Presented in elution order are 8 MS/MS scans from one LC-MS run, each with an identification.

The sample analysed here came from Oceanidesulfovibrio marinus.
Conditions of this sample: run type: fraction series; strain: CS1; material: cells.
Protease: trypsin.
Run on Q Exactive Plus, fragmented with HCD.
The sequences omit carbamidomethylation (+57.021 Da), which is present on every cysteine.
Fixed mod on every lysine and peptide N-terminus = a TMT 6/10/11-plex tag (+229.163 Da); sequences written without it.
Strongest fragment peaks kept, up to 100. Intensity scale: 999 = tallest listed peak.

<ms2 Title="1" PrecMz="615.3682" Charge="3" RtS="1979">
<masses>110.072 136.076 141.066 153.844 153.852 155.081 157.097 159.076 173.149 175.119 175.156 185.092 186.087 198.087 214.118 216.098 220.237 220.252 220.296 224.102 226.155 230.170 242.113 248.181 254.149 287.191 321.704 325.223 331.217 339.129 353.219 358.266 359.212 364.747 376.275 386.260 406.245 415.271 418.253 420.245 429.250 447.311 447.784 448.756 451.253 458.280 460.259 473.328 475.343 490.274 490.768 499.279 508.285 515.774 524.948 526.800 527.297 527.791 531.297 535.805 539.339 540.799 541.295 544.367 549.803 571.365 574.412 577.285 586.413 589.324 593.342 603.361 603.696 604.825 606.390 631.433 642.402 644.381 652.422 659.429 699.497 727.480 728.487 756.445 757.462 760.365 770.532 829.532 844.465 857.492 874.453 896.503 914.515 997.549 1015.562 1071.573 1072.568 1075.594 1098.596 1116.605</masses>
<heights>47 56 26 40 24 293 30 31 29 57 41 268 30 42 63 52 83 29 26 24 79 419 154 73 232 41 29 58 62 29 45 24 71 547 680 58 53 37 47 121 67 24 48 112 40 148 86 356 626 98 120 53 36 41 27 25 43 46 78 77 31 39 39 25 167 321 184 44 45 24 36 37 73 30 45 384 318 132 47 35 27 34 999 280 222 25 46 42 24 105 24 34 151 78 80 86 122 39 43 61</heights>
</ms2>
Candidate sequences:
1) EVLANTGTTPGVVK, probability 0.99
Mods: only the fixed ones | Precursor mass error: +0.4 ppm | From protein: Asp/Glu/hydantoin racemase (DQK91_05245, A0A6P1ZKF1) | Residues: 43-56 | Residues whose order the peaks leave open: none
Fragment assignments: 141.066 (internal-TG-18), 155.081 (internal-PG), 157.097 (internal-GV), 159.076 (internal-TG), 186.087 (internal-AN), 198.087 (internal-NT-18), 216.098 (internal-NT), 230.170 (cleaved tag), 254.149 (internal-PGV), 331.217 (a1), 353.219 (internal-PGVV), 358.266 (y1-18), 359.212 (b1), 364.747 (y5^2), 376.275 (y1), 415.271 (y6^2), 458.280 (b2), 475.343 (y2), 571.365 (b3), 574.412 (y3), 593.342 (y10-17^2), 631.433 (y4), 642.402 (b4), 728.487 (y5), 756.445 (b5), 829.532 (y6), 857.492 (b6), 896.503 (b7-18), 914.515 (b7), 997.549 (b8-18), 1015.562 (b8), 1098.596 (b9-18), 1116.605 (b9)
Another precursor seems to contribute: TEALLPK (2+, m/z 615.40): 460.259 (b2), 473.328 (y2), 531.297 (b3), 586.413 (y3), 644.381 (b4), 699.497 (y4), 757.462 (b5), 770.532 (y5)

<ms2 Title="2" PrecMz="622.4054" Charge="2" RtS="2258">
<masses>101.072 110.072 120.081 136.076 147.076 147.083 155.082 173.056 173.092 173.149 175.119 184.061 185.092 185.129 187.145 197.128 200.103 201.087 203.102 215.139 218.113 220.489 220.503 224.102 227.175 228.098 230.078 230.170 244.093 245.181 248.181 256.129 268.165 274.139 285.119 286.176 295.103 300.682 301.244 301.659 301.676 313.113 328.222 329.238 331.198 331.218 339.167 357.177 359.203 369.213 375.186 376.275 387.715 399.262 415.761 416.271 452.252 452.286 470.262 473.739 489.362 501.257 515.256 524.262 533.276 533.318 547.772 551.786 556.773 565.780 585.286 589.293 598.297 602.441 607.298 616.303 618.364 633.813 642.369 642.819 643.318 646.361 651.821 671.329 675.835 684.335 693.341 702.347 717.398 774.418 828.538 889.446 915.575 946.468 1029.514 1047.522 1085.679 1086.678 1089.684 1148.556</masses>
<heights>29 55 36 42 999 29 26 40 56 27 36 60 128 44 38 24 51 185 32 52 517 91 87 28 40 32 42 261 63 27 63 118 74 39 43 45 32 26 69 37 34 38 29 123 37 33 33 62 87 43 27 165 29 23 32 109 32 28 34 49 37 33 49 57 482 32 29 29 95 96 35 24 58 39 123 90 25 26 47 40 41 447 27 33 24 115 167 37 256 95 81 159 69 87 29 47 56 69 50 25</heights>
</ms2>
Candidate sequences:
1) VSPELLK, probability 0.90
Mods: only the fixed ones | Precursor mass error: +0.7 ppm | From protein: Large ribosomal subunit protein uL5 (rplE, A0A6P1ZE47) | Residues: 12-18 | Residues whose order the peaks leave open: P3-E4
Fragment assignments: 230.170 (cleaved tag), 301.244 (a1), 329.238 (b1), 376.275 (y1), 416.271 (b2), 489.362 (y2), 602.441 (y3), 642.369 (b4), 828.538 (y5), 915.575 (y6)

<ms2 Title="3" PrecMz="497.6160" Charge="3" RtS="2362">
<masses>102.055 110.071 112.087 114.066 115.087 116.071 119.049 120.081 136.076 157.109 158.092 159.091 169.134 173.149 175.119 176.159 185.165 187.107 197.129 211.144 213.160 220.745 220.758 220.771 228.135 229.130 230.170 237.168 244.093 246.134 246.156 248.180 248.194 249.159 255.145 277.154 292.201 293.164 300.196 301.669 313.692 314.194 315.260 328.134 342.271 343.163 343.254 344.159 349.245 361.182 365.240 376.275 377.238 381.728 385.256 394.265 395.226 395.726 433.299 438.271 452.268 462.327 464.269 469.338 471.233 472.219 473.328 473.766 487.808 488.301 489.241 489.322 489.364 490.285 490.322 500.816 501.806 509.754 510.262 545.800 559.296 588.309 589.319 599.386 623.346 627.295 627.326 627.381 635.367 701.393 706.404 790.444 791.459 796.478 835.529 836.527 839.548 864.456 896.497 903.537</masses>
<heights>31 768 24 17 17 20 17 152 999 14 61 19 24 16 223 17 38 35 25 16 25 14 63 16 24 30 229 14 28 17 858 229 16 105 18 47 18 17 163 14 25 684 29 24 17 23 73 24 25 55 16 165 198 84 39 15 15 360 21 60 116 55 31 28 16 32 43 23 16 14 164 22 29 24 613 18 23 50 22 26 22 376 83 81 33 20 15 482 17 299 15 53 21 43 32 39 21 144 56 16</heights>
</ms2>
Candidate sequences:
1) FLHYLVQDAR, probability 0.99
Mods: only the fixed ones | Precursor mass error: +1.2 ppm | From protein: Rubrerythrin (DQK91_21470, A0A6P1ZEA9) | Residues: 133-142 | Residues whose order the peaks leave open: none
Fragment assignments: 110.071 (H immonium), 112.087 (R-17 immonium), 120.081 (F immonium), 136.076 (Y immonium), 157.109 (y1-18), 158.092 (y1-17), 175.119 (y1), 185.165 (internal-LV-28), 213.160 (internal-LV), 228.135 (internal-VQ), 229.130 (y2-17), 230.170 (cleaved tag), 244.093 (internal-QD), 246.156 (y2), 249.159 (internal-YL-28), 277.154 (internal-YL), 314.194 (b3^2), 343.163 (internal-VQD), 344.159 (y3-17), 349.245 (a1), 361.182 (y3), 377.238 (b1), 395.726 (b4^2), 452.268 (b5^2), 462.327 (a2), 471.233 (y4-18), 472.219 (y4-17), 489.241 (y4), 490.322 (b2), 501.806 (b6^2), 588.309 (y5), 599.386 (a3), 623.346 (b8^2), 627.381 (b3), 701.393 (y6), 790.444 (b4), 864.456 (y7)

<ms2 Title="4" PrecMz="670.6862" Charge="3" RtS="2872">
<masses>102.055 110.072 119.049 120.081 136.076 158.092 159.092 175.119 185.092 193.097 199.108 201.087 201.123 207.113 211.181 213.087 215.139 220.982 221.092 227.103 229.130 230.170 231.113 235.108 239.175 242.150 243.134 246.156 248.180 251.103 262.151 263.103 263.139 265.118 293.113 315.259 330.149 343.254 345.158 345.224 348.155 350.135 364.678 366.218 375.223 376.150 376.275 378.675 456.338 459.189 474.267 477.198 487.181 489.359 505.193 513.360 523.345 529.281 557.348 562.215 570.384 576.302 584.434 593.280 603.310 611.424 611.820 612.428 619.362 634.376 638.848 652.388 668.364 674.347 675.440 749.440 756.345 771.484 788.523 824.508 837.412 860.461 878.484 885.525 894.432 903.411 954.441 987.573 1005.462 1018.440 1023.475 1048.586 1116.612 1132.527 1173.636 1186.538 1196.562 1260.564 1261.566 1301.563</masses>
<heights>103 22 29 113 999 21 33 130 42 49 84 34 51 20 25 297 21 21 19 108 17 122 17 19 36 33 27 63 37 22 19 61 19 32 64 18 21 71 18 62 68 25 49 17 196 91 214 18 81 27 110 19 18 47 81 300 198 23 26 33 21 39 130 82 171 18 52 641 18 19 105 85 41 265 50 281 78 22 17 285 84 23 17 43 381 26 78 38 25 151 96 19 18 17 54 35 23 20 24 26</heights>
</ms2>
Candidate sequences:
1) LLGVPDYEGYAEEVAR, probability 0.99
Mods: only the fixed ones | Precursor mass error: +2.9 ppm | Residues whose order the peaks leave open: none
Fragment assignments: 102.055 (E immonium), 136.076 (Y immonium), 158.092 (y1-17), 175.119 (y1), 185.092 (internal-PD-28), 193.097 (internal-GY-28), 201.087 (internal-AE), 207.113 (internal-YA-28), 213.087 (internal-PD), 221.092 (internal-GY), 229.130 (y2-17), 230.170 (cleaved tag), 235.108 (internal-YA), 246.156 (y2), 265.118 (internal-YE-28), 293.113 (internal-YE), 315.259 (a1), 343.254 (b1), 345.224 (y3), 350.135 (internal-YEG), 376.150 (internal-PDY), 456.338 (b2), 474.267 (y4), 505.193 (internal-PDYE), 513.360 (b3), 562.215 (internal-PDYEG), 584.434 (a4), 603.310 (y5), 612.428 (b4), 674.347 (y6), 824.508 (b6), 837.412 (y7), 894.432 (y8), 987.573 (b7), 1005.462 (y9-18), 1023.475 (y9), 1116.612 (b8), 1173.636 (b9), 1186.538 (y10), 1301.563 (y11)

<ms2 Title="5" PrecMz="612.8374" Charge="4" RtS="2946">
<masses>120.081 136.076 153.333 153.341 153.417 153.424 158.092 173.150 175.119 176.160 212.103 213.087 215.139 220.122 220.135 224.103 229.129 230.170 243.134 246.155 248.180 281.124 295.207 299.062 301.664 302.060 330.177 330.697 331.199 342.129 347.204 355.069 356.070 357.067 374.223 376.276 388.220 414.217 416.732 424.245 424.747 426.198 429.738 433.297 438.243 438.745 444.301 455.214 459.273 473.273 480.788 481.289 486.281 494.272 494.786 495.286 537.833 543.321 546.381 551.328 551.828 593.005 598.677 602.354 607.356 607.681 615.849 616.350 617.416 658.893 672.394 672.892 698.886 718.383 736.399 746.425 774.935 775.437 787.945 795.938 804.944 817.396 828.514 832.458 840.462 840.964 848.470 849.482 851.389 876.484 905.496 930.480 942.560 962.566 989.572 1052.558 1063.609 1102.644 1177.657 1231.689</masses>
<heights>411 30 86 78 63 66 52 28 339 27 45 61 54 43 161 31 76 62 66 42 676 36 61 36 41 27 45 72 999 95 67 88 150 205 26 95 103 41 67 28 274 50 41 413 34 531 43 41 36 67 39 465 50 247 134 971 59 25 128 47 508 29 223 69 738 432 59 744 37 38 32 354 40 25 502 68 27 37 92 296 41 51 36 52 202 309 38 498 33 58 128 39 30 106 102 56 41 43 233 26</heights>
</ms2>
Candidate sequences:
1) TLYPGSGFPDELGGPNALGK, probability 0.90
Mods: only the fixed ones | Precursor mass error: +4.2 ppm | From protein: Histone deacetylase (DQK91_07335, A0A6P1ZJ03) | Residues: 179-198 | Residues whose order the peaks leave open: T1-L2, P4-S6, P9-L12, P15-N16
Fragment assignments: 120.081 (F immonium), 136.076 (Y immonium), 230.170 (cleaved tag), 376.276 (y1), 433.297 (y2), 444.301 (b2), 546.381 (y3), 607.356 (b3), 617.416 (y4), 698.886 (y12^2), 828.514 (y6), 848.470 (b6), 905.496 (b7), 942.560 (y8), 1052.558 (b8)

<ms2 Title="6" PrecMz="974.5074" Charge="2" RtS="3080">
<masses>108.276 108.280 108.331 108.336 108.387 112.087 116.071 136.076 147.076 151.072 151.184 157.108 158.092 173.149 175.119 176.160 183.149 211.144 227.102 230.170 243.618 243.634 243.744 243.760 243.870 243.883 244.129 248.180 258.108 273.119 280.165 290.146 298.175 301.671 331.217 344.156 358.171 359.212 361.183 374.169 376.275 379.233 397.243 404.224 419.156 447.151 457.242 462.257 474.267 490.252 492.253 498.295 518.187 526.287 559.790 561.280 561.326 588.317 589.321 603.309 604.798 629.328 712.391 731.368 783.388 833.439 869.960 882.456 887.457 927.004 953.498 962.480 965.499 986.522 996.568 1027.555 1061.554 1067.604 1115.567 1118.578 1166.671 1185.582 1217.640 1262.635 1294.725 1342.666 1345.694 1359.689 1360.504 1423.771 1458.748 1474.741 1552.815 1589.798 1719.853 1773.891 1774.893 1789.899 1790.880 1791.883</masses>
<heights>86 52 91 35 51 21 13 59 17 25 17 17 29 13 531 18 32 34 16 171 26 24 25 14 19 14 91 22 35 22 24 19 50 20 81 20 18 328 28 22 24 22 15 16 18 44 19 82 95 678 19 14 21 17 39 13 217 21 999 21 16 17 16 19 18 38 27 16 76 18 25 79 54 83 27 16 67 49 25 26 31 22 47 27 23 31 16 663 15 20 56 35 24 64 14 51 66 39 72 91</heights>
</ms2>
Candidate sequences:
1) EMVPFEVGVQELADR, probability 0.99
Mods: only the fixed ones | Precursor mass error: +1.4 ppm | From protein: Phenylalanine--tRNA ligase beta subunit (pheT, A0ABX6NKZ4) | Residues: 10-24 | Residues whose order the peaks leave open: none
Fragment assignments: 112.087 (R-17 immonium), 157.108 (y1-18), 158.092 (y1-17), 175.119 (y1), 230.170 (cleaved tag), 258.108 (internal-QE), 273.119 (y2-17), 290.146 (y2), 331.217 (a1), 344.156 (y3-17), 359.212 (b1), 361.183 (y3), 374.169 (internal-PFE), 457.242 (y4-17), 462.257 (a2), 474.267 (y4), 490.252 (b2), 561.326 (a3), 589.321 (b3), 603.309 (y5), 629.328 (internal-PFEVGV), 731.368 (y6), 833.439 (b5), 887.457 (y8), 962.480 (b6), 965.499 (p-18^2), 986.522 (y9), 1061.554 (b7), 1115.567 (y10), 1118.578 (b8), 1217.640 (b9), 1262.635 (y11), 1342.666 (y12-17), 1345.694 (b10), 1359.689 (y12), 1458.748 (y13), 1474.741 (b11), 1589.798 (y14), 1773.891 (b14), 1774.893 (b14 13C)

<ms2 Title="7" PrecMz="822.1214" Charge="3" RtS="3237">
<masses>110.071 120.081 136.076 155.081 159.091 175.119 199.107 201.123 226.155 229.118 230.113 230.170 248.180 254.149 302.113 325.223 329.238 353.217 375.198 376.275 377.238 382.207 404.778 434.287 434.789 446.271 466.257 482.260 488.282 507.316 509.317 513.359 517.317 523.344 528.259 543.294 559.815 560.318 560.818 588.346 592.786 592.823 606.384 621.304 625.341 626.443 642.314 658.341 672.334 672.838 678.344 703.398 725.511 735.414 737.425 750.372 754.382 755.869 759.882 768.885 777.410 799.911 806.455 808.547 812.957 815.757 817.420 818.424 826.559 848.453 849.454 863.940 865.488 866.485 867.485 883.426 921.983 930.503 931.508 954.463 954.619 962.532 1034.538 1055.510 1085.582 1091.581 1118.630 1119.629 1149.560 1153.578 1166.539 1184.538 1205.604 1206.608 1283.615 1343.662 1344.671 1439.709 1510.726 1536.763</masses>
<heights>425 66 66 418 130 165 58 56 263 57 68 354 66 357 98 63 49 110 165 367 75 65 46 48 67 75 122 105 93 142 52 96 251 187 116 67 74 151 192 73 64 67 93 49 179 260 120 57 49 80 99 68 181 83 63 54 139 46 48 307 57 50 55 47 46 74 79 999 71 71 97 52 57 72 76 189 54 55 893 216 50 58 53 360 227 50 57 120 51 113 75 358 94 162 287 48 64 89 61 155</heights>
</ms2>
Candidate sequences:
1) VLALVTQPTYDNNAFAAGLTR, probability 0.90
Mods: only the fixed ones | Precursor mass error: +4.0 ppm | From protein: Penicillin-binding protein 2 (mrdA, A0A6M4XAS8) | Residues: 275-295 | Residues whose order the peaks leave open: L2-A3, P8-Y10, G18-T20
Fragment assignments: 120.081 (F immonium), 136.076 (Y immonium), 175.119 (y1), 230.170 (cleaved tag), 329.238 (b1), 446.271 (y4), 513.359 (b3), 588.346 (y6), 626.443 (b4), 725.511 (b5), 735.414 (y7), 755.869 (y14^2), 806.455 (y8), 808.547 (b6-18), 826.559 (b6), 954.619 (b7), 1034.538 (y10), 1149.560 (y11), 1510.726 (y14)
Another precursor seems to contribute: STVWDLPGVVETAEEHIAER (3+, m/z 823.10): 375.198 (y3), 488.282 (y4), 517.317 (b3), 625.341 (y5), 703.398 (b4), 754.382 (y6), 818.424 (b5), 883.426 (y7), 931.508 (b6), 954.463 (y8), 1055.510 (y9), 1085.582 (b8), 1283.615 (y11), 1439.709 (y13), 1536.763 (y14)

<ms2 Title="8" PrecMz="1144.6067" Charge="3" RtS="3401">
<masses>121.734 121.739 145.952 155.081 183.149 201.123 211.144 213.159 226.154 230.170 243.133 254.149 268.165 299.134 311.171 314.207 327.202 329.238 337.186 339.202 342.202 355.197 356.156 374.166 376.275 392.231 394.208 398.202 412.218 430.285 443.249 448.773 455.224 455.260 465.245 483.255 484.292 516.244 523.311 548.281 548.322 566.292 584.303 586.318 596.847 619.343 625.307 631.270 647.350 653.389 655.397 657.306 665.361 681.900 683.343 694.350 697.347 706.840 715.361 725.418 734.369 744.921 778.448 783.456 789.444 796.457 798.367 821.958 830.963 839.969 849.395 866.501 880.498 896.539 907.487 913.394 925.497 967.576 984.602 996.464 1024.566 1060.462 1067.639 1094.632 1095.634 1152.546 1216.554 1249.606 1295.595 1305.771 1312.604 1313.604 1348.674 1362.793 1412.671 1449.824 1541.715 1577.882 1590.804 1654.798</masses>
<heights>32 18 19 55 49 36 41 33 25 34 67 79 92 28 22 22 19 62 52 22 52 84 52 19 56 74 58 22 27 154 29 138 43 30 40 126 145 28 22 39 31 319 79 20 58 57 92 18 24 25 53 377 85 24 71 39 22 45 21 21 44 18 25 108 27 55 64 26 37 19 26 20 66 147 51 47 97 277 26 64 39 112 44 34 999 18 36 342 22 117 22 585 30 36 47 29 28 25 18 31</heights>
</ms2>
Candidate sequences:
1) VTPQQLAQPLGSGATVLEVPGVFDDCM(ox)K, probability 0.99
Mods: oxidation on M27 | Precursor mass error: +2.9 ppm | From protein: Threonine synthase (thrC, A0A6P1ZHD2) | Residues: 178-205 | Residues whose order the peaks leave open: P3-Q4, P9-L10, G13-A14, T15-V16, G21-V22
Fragment assignments: 155.081 (internal-PG), 183.149 (internal-PL-28), 201.123 (internal-TV), 211.144 (internal-PL), 213.159 (internal-VL), 230.170 (cleaved tag), 243.133 (internal-LE), 254.149 (internal-VPG), 268.165 (internal-PLG), 314.207 (internal-TVL), 329.238 (b1), 339.202 (internal-QPL), 342.202 (internal-VLE), 355.197 (internal-PLGS), 376.275 (y1), 412.218 (internal-PLGSG), 430.285 (b2), 443.249 (internal-TVLE), 455.224 (internal-TPQQ), 483.255 (internal-PLGSGA), 516.244 (internal-PGVFD), 523.311 (y2), 619.343 (y3-64), 625.307 (y9-64^2), 631.270 (internal-PGVFDD), 655.397 (b4), 657.306 (y9^2), 683.343 (y3), 706.840 (y10^2), 734.369 (y4-64), 783.456 (b5), 798.367 (y4), 849.395 (y5-64), 896.539 (b6), 913.394 (y5), 967.576 (b7), 996.464 (y6-64), 1060.462 (y6), 1067.639 (a8), 1095.634 (b8), 1152.546 (y8-64), 1216.554 (y8), 1249.606 (y9-64), 1295.595 (y9-18), 1305.771 (b10), 1313.604 (y9), 1348.674 (y10-64), 1362.793 (b11), 1412.671 (y10), 1449.824 (b12), 1541.715 (y11), 1577.882 (b14), 1590.804 (y12-64), 1654.798 (y12)